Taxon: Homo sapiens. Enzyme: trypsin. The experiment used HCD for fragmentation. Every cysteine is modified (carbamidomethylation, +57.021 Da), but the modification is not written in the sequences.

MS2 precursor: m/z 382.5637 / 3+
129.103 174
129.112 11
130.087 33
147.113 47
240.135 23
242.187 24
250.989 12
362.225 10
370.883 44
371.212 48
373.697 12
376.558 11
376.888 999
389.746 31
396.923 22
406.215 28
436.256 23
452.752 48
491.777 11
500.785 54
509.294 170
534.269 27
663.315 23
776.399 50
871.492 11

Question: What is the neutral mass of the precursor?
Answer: In daltons, 1144.669, from (m/z − 1.00728) × 3.

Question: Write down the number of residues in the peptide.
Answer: It contains 9 residues.

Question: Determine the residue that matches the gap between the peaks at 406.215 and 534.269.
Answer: Observed difference: 128.054. Matching residue: glutamine (Q). Residue mass: 128.059.

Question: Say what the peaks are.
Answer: y1-18 129.103; y1-17 130.087; y1 147.113; b2 242.187; b6-17^2 362.225; parent-18^3 376.558; parent-17^3 376.888; y3 406.215; b7^2 436.256; y7^2 452.752; b8-17^2 491.777; y8-17^2 500.785; y8^2 509.294; y4 534.269; y5 663.315; y6 776.399

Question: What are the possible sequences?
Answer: KLKIEQMQK (confident)